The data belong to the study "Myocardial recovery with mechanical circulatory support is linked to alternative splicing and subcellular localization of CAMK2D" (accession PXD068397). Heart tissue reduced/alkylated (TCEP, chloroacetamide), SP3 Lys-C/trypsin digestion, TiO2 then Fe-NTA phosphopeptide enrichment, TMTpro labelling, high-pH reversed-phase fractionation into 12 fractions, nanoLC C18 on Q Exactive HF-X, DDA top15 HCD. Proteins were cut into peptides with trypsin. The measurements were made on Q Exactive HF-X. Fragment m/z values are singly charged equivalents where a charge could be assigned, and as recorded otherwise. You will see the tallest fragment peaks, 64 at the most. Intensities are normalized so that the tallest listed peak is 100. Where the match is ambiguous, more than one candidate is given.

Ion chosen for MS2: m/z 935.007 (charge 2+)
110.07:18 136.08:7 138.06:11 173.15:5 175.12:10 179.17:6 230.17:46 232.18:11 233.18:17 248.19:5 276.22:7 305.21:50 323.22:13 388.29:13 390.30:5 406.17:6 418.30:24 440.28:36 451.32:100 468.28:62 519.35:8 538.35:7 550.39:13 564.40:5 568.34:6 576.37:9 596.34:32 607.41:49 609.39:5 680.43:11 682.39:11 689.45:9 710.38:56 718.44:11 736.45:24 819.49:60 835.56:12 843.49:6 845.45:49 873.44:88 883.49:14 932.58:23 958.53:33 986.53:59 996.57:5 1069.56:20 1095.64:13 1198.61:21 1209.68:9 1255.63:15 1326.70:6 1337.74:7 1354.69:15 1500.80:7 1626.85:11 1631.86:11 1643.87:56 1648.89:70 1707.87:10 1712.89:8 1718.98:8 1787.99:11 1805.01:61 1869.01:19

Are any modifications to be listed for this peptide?
Yes, a TMTpro tag on the N-terminus, oxidation on M6 and a TMTpro tag on K10.

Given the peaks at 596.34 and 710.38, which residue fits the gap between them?
The step is 114.04; asparagine (N) has residue mass 114.04 and matches it.

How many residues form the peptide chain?
The peptide is 10 residues long.

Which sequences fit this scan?
(tmtpro)-YQNYIM(ox)EGVK(tmtpro)
Chance of being right: 0.99

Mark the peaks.
136.08 = imm Y | 305.21 = cleaved tag | 406.17 = internal-QNY | 440.28 = a1 | 451.32 = y1 | 468.28 = b1 | 550.39 = y2 | 568.34 = a2 | 596.34 = b2 | 607.41 = y3 | 682.39 = a3 | 710.38 = b3 | 718.44 = y4-H2O | 736.45 = y4 | 819.49 = y5-CH4SO | 845.45 = a4 | 873.44 = b4 | 883.49 = y5 | 932.58 = y6-CH4SO | 958.53 = a5 | 986.53 = b5 | 996.57 = y6 | 1069.56 = b6-CH4SO | 1095.64 = y7-CH4SO | 1198.61 = b7-CH4SO | 1209.68 = y8-CH4SO | 1255.63 = b8-CH4SO | 1337.74 = y9-CH4SO | 1354.69 = b9-CH4SO | 1869.01 = prec

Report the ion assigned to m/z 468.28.
m/z: 468.28 | Ion: b1 | Description: the first residue (Y), charge 1+

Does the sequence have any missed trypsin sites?
None present.

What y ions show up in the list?
y1, y2, y3, y4, y5 and y6.